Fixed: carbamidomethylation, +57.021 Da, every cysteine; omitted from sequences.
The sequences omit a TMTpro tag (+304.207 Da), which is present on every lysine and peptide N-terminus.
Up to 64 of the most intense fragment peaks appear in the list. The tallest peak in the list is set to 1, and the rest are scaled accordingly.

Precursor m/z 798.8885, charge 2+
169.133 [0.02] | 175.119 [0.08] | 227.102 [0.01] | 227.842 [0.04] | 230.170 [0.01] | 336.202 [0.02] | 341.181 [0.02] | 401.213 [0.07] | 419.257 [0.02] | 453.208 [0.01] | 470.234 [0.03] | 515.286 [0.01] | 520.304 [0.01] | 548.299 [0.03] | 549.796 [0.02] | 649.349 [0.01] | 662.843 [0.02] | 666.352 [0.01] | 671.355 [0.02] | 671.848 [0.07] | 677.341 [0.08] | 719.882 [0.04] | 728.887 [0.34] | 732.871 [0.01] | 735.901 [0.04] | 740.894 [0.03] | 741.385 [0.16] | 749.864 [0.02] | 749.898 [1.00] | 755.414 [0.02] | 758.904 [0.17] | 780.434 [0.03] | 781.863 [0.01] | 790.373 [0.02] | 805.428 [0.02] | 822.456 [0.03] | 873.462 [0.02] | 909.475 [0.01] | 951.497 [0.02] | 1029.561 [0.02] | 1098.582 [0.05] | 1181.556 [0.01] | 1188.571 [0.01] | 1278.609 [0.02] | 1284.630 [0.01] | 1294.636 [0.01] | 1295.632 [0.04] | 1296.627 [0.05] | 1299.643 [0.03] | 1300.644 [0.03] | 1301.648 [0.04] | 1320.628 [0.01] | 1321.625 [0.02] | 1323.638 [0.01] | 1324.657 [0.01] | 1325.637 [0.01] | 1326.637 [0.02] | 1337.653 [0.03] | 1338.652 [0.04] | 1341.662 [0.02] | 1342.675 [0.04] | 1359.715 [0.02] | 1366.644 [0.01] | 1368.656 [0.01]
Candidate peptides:
  NEEPVRS(ph)PER: 99%
Formula: C57[13C]7H107N18[15N]2O25P | Calculated monoisotopic mass: 1595.7629 Da | Error: -0.3 ppm | Bond coverage: 7 of 9 | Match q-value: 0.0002 | Observed mass: 1595.762 Da | Residues whose order the peaks leave open: P4-V5, P8-E9
What each peak is: 749.898 -> parent-H3PO4²⁺ | 175.119 -> y1 | 677.341 -> b3 | 401.213 -> y3 | 1098.582 -> b7-H3PO4 | 822.456 -> y7-H3PO4 | 548.299 -> b2 | 470.234 -> y4-H3PO4 | 419.257 -> b1 | 790.373 -> parent-NH3²⁺ | 951.497 -> y8-H3PO4 | 662.843 -> b9-H3PO4²⁺ | 873.462 -> b5 | 1029.561 -> b6 | 549.796 -> b7-H3PO4²⁺ | 649.349 -> a3 | 227.102 -> int EP | 515.286 -> b6²⁺ | 520.304 -> a2

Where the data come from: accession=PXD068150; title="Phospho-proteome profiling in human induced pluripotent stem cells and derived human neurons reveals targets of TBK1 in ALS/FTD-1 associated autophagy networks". Organism: Homo sapiens. Conditions of this sample: method: TMTpro 18-plex, Orbitrap HCD MS2. The proteins were cleaved with trypsin. Fragmentation type: HCD.